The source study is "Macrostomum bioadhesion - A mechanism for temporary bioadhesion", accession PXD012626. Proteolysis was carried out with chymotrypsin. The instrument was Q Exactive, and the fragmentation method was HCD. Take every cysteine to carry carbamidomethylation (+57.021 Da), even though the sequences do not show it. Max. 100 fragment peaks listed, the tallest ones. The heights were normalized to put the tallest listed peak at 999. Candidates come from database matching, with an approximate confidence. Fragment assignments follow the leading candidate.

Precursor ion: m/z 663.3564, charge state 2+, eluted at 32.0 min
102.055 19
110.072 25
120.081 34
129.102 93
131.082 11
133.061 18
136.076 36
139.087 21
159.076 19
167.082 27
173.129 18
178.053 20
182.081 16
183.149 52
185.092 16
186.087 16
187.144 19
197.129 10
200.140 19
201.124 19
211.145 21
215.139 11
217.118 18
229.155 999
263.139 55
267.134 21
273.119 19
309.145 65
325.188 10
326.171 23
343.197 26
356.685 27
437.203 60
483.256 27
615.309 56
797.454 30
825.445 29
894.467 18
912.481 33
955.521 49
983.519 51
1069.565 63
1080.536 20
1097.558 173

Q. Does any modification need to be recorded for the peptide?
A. No.

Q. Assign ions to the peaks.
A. 229.155 -> y2+, 343.197 -> y3+, 201.124 -> b2+, 615.309 -> b5+, 356.685 -> b6++, 825.445 -> b7+, 912.481 -> b8+, 983.519 -> b9+, 1097.558 -> b10+, 211.145 -> y2-H2O+, 325.188 -> y3-H2O+, 326.171 -> y3-NH3+, 483.256 -> y5-H2O+, 894.467 -> b8-H2O+, 1080.536 -> b10-NH3+, 173.129 -> a2+, 797.454 -> a7+, 955.521 -> a9+, 1069.565 -> a10+, 131.082 -> SA-CO internal, 159.076 -> SA internal, 186.087 -> AN internal, 273.119 -> SAN internal, 102.055 -> immonium E

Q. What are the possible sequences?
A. SIREEPLSANPL
Confidence in the match: 0.99

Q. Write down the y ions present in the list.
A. y2 and y3.

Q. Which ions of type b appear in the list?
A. b2, b5, b6, b7, b8, b9 and b10.